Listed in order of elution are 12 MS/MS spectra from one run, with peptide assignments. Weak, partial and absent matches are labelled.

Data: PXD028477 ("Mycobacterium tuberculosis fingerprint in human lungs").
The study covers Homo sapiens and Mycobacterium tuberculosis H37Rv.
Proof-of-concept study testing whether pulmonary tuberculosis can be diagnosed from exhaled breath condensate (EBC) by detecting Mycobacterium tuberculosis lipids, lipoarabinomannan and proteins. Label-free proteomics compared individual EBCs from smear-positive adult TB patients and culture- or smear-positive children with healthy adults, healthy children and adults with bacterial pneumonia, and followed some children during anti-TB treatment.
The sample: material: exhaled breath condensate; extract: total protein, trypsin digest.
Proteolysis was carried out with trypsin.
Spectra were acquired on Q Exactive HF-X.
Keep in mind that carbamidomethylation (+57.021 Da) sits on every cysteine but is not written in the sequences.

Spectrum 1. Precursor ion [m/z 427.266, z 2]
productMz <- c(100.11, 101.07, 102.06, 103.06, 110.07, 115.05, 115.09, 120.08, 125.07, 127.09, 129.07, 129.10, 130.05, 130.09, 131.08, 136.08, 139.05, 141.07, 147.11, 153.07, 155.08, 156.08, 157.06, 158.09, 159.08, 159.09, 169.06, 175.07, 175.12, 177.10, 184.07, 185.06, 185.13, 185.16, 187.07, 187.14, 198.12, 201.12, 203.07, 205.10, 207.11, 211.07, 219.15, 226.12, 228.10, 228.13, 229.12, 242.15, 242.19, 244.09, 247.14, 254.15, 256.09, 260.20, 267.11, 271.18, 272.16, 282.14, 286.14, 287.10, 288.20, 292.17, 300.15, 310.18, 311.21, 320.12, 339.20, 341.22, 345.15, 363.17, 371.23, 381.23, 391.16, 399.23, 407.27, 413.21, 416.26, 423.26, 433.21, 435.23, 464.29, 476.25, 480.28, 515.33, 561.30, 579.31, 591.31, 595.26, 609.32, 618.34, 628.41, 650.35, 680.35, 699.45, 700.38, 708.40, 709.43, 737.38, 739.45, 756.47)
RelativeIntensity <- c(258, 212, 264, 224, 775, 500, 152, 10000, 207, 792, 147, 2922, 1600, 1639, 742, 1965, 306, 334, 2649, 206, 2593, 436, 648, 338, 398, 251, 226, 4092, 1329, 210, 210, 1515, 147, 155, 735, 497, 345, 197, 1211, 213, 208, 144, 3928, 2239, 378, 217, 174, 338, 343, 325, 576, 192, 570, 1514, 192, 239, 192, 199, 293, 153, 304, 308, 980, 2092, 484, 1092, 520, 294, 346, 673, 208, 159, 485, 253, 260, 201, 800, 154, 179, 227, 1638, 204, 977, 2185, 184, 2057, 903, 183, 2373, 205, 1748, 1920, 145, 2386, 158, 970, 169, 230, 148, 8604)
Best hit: QPLVLQR
Estimated confidence: 75%
Also possible: PQLVLQR, 10%
The peaks leave doubt about the order of one residue pair.
What each peak is (best match):
226.12  b2
515.33  y4
628.41  y5
175.12  y1
416.26  y3
339.20  b3
311.21  a3
198.12  a2
158.09  y1-NH3
399.23  y3-NH3
101.07  a1
Likely co-fragmented peptide: DSADGFLK (2+, m/z 426.71): y1 147.11, b2 203.07, y2 260.20, y3 407.27, y4 464.29, y5 579.31, y6 650.35, y7 737.38

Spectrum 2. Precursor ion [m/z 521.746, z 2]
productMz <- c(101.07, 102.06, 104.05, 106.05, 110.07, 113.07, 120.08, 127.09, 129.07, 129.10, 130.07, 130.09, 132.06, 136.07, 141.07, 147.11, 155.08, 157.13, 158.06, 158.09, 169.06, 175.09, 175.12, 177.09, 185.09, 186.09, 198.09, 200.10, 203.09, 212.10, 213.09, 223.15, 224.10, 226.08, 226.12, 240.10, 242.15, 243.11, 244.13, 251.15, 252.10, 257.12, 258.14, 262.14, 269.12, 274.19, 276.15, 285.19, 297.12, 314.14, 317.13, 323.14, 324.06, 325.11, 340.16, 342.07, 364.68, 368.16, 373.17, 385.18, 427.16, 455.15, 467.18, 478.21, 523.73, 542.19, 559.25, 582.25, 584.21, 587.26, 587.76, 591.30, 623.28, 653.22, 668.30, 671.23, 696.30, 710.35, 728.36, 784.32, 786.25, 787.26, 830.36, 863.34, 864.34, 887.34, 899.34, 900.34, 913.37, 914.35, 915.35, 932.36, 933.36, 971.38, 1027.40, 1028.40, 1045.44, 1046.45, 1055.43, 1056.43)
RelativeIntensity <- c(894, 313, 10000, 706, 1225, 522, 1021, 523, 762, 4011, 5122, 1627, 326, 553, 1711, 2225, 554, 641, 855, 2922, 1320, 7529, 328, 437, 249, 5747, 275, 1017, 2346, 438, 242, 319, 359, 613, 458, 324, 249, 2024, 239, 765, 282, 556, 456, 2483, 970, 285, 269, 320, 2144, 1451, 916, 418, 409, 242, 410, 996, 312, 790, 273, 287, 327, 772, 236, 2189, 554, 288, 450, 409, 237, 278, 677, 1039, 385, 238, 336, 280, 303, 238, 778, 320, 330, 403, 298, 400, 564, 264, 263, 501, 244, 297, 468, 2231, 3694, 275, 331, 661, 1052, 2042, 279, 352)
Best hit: unassigned

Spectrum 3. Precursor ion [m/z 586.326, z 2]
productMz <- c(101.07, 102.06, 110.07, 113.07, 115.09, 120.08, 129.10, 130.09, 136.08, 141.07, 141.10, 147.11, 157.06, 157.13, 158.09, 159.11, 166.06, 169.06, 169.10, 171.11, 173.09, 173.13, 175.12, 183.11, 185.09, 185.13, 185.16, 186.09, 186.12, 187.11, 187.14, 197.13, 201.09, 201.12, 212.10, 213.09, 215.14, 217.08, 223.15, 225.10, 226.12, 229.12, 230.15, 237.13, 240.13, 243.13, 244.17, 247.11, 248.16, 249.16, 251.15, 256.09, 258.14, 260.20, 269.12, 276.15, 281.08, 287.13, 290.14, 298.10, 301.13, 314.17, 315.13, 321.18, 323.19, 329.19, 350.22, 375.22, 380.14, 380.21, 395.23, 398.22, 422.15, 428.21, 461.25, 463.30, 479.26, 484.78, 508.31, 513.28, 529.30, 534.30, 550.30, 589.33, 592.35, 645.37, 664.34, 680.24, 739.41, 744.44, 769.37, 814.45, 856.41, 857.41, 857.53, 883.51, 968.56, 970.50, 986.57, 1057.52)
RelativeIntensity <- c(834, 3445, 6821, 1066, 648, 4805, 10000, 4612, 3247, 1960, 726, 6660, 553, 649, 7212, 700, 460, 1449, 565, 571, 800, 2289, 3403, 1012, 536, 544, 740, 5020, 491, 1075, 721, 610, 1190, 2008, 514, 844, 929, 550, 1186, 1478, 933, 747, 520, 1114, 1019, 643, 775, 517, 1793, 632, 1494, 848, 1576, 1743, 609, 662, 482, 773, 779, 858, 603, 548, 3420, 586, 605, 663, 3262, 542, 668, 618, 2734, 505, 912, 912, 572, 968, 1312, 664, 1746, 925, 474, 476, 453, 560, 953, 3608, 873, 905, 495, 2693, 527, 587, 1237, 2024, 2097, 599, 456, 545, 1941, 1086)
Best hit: NAELVHIFTK
Estimated confidence: 99%
What each peak is:
129.10  y1-H2O
158.09  a2
110.07  immonium H
147.11  y1
186.09  b2
120.08  immonium F
130.09  y1-NH3
645.37  y5
102.06  immonium E
315.13  b3
350.22  int LVH
395.23  y3
744.44  y6
857.53  y7
986.57  y8
248.16  y2
508.31  y4
251.15  int HI
169.06  b2-NH3
479.26  int ELVH
201.09  int AE
223.15  int HI-CO
237.13  int VH
463.30  int LVHI
215.14  int EL-CO
513.28  b9++
428.21  b4
664.34  b6
298.10  b3-NH3
173.09  int AE-CO
287.13  a3
484.78  y8-H2O++
243.13  int EL
380.21  b7-H2O++
323.19  y5++
314.17  int AEL
230.15  y2-H2O
398.22  int HIF
529.30  y9++
968.56  y8-H2O

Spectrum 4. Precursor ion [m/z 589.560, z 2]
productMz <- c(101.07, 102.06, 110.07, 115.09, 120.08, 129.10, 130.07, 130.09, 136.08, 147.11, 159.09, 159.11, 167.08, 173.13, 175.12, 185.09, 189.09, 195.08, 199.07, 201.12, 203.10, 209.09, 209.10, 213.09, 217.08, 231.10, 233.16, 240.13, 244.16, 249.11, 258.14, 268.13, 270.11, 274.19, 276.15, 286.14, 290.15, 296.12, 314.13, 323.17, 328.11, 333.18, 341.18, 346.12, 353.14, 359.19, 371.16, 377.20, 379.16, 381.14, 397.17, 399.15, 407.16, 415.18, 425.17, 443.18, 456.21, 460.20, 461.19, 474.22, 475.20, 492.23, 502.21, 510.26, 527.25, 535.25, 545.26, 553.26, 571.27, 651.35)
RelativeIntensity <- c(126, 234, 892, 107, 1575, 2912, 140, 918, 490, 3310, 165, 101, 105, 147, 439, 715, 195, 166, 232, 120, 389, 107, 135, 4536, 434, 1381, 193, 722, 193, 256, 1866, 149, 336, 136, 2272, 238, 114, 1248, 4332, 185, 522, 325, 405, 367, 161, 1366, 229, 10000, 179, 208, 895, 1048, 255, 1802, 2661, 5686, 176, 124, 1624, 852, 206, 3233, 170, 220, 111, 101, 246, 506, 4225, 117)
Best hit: not identified

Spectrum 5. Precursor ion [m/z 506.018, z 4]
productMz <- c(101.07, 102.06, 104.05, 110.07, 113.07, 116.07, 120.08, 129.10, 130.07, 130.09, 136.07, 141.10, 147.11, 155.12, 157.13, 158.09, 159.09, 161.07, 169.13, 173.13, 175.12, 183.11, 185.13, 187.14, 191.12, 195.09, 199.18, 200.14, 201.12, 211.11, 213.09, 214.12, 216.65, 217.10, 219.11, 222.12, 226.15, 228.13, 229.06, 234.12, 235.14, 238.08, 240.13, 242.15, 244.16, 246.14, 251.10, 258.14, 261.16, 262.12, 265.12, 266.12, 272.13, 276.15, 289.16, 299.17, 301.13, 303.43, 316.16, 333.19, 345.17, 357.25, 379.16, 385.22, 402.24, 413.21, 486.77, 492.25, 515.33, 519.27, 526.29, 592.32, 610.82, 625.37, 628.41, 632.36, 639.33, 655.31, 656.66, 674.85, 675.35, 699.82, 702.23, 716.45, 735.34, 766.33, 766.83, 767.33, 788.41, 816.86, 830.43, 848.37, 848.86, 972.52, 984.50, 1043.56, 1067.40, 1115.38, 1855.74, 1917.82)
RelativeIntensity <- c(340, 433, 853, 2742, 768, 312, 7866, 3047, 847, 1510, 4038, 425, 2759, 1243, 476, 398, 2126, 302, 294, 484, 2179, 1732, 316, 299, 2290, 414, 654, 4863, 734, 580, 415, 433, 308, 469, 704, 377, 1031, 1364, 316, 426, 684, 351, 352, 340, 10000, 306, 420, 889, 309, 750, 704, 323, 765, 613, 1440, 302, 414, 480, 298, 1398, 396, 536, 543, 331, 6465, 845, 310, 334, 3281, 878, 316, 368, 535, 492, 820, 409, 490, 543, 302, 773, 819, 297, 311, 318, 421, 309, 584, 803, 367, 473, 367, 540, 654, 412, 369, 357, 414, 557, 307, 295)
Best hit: NLAFNLAGHVNHTIWWK
Estimated confidence: 99%
What each peak is:
120.08  immonium F
200.14  a2
129.10  y1-H2O
147.11  y1
110.07  immonium H
159.09  immonium W
130.09  y1-NH3
333.19  y2
228.13  b2
519.27  y3
675.35  y11++ iso1
674.85  y11++
211.11  b2-NH3
610.82  y9++
639.33  y10++
632.36  y4
984.50  y7
788.41  y13++
242.15  int LAG
266.12  int AGH
299.17  b3
316.16  y2-NH3

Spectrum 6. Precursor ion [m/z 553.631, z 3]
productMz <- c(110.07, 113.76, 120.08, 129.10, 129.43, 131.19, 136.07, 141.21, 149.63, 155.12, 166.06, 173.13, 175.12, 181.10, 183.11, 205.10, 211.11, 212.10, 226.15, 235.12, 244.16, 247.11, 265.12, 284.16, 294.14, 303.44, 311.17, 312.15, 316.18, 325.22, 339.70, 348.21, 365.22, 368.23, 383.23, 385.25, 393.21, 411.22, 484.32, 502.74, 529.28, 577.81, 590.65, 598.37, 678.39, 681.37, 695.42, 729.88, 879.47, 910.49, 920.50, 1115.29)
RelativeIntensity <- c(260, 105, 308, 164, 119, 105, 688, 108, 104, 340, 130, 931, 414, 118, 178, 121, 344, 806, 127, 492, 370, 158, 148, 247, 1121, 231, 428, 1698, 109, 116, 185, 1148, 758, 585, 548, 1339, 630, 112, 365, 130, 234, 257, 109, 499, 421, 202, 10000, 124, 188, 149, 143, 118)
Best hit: not identified

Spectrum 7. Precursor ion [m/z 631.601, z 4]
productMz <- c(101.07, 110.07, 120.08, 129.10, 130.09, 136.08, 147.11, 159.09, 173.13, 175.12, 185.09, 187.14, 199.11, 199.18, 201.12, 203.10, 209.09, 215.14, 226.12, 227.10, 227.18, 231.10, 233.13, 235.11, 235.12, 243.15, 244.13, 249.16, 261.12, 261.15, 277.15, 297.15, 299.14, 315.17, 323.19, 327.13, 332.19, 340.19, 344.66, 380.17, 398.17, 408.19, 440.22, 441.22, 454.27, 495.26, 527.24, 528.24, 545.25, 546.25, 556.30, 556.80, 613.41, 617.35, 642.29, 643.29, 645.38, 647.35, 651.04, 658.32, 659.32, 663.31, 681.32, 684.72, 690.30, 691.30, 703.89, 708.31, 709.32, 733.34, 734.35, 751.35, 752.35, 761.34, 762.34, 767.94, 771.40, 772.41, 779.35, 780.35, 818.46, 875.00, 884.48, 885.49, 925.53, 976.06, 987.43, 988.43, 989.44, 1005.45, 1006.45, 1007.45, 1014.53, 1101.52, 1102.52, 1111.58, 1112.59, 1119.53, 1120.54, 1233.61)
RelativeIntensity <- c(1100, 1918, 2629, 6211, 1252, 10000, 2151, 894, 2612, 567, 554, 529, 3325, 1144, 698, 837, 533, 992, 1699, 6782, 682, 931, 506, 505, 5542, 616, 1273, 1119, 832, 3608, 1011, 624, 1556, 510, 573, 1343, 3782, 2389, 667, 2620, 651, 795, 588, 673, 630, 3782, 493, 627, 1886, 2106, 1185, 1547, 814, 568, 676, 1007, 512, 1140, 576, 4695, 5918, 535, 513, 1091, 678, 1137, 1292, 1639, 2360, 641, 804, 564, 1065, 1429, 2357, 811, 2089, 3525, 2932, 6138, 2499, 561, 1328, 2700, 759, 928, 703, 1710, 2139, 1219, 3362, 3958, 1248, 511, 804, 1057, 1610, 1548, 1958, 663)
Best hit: GATEITTTITKLSFVTVDSNLRR
Estimated confidence: 90%
What each peak is:
120.08  immonium F
818.46  y14++
703.89  y12++
647.35  y11++
101.07  a2
684.72  y18+++
976.06  y17++
767.94  y13++
925.53  y16++
651.04  y17+++
323.19  y5++
617.35  y16+++
175.12  y1
875.00  y15++
645.38  y5
Likely co-fragmented peptide: HPYFYAPELLYYANK (3+, m/z 630.31): y1 147.11, b2 235.12, y2 261.15, y3 332.19, y4 495.26, b4 545.25, y5 658.32, b5 708.31, y6 771.40, b6 779.35, y7 884.48, b8 1005.45

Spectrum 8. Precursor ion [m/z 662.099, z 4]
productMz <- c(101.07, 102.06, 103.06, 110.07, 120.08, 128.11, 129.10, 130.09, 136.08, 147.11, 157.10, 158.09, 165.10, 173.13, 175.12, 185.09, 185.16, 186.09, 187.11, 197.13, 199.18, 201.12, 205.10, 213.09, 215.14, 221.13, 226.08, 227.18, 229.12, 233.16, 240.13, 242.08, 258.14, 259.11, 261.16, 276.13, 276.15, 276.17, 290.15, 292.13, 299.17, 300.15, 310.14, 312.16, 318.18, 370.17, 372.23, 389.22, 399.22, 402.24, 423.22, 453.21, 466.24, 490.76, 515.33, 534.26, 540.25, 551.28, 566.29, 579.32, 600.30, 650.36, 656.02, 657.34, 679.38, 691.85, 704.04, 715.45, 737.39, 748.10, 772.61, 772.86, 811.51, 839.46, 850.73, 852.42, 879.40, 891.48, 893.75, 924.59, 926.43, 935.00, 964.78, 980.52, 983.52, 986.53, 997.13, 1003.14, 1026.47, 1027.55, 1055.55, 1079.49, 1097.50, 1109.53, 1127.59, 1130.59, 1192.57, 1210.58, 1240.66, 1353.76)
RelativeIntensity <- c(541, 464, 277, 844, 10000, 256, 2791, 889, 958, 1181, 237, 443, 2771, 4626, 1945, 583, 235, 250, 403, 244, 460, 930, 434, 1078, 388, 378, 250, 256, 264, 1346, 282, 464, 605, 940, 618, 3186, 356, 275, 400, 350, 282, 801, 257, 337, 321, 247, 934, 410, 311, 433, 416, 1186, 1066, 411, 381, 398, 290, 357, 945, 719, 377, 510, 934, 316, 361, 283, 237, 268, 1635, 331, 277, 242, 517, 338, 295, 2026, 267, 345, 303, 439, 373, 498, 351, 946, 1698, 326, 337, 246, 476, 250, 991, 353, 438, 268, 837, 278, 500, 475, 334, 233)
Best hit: FQLFGSPSGQKDLLFKDSAIGFSR
Estimated confidence: 99%
What each peak is:
120.08  immonium F
276.13  b2
852.42  y8
175.12  y1
983.52  y18++
737.39  y7
233.16  int LF-CO
466.24  y4
1055.55  y20++
980.52  y9
259.11  b2-NH3
656.02  y18+++
201.12  int DL-CO
1127.59  y10
579.32  y5
261.16  int LF
185.09  int SP
101.07  immonium Q
650.36  y6
935.00  y17++
199.18  int LL-CO
158.09  y1-NH3
205.10  int FG
490.76  y9++
389.22  b3
292.13  int FGS
891.48  y16++
1240.66  y11
318.18  int LFG
276.17  int FK
229.12  int DL
227.18  int LL
186.09  int GQ
370.17  int PSGQ
157.10  int SP-CO
704.04  y20+++
1353.76  y12

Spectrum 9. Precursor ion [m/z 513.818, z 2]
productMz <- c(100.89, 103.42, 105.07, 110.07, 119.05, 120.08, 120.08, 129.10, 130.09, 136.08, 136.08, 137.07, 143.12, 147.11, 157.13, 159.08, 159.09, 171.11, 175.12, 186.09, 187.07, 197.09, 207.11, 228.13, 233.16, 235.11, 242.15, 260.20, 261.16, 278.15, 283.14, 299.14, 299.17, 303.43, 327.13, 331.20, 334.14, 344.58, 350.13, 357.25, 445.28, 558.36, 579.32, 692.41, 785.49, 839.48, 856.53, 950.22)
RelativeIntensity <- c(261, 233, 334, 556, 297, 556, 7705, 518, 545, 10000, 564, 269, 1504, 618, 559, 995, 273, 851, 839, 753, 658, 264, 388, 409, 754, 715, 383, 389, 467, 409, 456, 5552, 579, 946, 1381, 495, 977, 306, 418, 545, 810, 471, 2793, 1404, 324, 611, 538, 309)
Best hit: GLANLLANLK
Estimated confidence: 90%
What each peak is:
143.12  a2
171.11  b2
445.28  y4
147.11  y1
130.09  y1-NH3
856.53  y8
129.10  y1-H2O
558.36  y5
260.20  y2
242.15  b3
785.49  y7

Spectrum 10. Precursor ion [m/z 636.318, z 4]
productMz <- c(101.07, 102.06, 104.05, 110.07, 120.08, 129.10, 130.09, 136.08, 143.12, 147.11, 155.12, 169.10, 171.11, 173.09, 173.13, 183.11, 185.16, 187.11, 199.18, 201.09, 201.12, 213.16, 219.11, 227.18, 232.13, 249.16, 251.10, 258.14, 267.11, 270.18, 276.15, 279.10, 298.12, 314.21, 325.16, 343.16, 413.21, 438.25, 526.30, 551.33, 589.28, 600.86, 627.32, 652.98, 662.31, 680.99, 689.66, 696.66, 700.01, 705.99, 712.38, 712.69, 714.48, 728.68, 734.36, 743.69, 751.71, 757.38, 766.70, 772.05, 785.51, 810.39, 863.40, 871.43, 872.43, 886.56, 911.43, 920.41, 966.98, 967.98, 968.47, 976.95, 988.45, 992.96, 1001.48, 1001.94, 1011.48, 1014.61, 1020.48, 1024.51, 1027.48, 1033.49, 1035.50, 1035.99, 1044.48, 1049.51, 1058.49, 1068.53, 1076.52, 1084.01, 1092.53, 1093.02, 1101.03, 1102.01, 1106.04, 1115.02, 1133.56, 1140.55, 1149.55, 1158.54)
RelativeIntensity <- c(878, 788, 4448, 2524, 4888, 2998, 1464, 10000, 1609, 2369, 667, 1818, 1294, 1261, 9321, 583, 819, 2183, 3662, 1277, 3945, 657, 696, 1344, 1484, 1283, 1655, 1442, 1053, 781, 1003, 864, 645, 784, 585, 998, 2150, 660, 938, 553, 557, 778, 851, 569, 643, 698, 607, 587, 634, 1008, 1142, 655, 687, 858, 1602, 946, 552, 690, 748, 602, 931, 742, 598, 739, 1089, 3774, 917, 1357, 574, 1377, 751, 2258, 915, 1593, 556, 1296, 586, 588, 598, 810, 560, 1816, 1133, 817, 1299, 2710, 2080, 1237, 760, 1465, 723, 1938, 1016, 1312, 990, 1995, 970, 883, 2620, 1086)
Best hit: none found

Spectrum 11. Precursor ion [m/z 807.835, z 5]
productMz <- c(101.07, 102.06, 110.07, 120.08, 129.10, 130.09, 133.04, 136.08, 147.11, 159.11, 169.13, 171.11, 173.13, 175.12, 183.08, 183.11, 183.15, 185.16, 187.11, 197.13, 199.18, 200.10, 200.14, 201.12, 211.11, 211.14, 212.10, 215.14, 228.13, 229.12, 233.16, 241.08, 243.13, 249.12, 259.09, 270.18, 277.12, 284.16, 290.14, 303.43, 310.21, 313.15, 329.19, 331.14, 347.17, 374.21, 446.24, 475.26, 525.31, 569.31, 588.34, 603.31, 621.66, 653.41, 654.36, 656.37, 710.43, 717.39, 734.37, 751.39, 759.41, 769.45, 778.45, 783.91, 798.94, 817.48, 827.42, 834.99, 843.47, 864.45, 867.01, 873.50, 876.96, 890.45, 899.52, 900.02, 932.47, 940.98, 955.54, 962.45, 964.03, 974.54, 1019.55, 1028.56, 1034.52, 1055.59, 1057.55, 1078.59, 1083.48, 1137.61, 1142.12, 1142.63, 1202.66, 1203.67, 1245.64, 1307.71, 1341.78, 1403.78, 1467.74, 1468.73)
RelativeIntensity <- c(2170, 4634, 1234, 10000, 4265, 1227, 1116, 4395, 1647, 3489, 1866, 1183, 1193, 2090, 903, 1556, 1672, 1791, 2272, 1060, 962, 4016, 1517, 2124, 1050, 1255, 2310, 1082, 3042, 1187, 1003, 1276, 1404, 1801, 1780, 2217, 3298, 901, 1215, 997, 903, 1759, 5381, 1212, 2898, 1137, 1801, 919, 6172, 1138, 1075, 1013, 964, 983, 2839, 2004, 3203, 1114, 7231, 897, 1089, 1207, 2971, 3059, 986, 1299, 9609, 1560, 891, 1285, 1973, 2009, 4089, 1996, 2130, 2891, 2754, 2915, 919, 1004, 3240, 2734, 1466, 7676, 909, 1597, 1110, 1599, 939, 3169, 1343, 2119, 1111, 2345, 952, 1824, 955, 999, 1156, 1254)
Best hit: FEVQVRMPKIITILEEEVQVSVCGLYTYGKPVPGR
Estimated confidence: 99%
What each peak is:
120.08  immonium F
827.42  y15++
1028.56  b17++
734.37  y13++
525.31  y5
329.19  y3
102.06  immonium E
136.08  immonium Y
876.96  y16++
159.11  int VS-CO
277.12  b2
964.03  b16++
710.43  y7
1137.61  y10
783.91  y14++
228.13  int VQ
778.45  b13++
940.98  y17++
900.02  b15++ iso1
654.36  y12++
932.47  y17-NH3++
974.54  y9
187.11  int VS
101.07  immonium Q
899.52  b15++
201.12  int EV-CO
1142.63  b19++ iso1
175.12  y1
873.50  y8
890.45  b7
169.13  int PV-CO
1307.71  y12
249.12  a2
446.24  int YGKP
259.09  int EE
834.99  b14++
200.14  int VQ-CO
1019.55  b17-H2O++
243.13  int LE
1142.12  b19++
241.08  int EE-H2O
1468.73  y13 iso1
331.14  int CGL
769.45  b13-H2O++
229.12  int EV
171.11  int GL
1467.74  y13
569.31  y10++
133.04  immonium C(cam)
759.41  b6
215.14  int IT
197.13  int PV
211.11  int EV-H2O
603.31  b5
653.41  y6
1341.78  b11

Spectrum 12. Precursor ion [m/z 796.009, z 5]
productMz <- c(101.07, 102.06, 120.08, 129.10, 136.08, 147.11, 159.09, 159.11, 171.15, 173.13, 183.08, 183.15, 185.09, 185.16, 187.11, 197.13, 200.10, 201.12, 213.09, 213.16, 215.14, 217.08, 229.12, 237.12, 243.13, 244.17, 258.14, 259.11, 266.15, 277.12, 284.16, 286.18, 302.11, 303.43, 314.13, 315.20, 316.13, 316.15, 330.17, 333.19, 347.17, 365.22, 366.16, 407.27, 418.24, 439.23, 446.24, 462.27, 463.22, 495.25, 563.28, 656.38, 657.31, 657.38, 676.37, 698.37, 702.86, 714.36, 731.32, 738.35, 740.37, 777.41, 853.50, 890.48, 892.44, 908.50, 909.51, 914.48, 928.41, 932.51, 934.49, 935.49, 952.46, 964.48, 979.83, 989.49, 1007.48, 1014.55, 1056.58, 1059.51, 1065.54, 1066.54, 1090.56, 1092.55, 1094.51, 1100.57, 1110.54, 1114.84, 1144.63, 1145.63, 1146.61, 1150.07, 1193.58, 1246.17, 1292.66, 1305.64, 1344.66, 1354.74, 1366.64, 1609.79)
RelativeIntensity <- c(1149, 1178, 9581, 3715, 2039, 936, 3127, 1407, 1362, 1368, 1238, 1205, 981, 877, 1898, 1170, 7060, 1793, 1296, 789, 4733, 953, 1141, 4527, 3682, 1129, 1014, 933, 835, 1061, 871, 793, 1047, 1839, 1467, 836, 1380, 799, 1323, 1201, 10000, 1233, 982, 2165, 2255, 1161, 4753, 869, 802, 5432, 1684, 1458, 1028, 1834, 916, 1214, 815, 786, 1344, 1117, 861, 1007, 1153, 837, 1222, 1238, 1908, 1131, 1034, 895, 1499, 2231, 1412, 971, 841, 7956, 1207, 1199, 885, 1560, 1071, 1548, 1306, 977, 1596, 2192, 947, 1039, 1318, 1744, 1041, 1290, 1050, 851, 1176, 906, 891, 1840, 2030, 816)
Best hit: KYFPETWIWDLVVVSSSGVHEVEVTVPDTITEWK
Estimated confidence: 90%
What each peak is:
120.08  immonium F
989.49  y8
495.25  y8++
129.10  y1-H2O
159.09  immonium W
136.08  immonium Y
1366.64  b10
563.28  y4
314.13  int PDT
952.46  b7
330.17  int EVT
1150.07  y21++
892.44  y7
333.19  y2
102.06  immonium E
439.23  b3
1065.54  b8
777.41  y6
147.11  y1
676.37  y5
1344.66  b23++
740.37  b11++
286.18  int VVS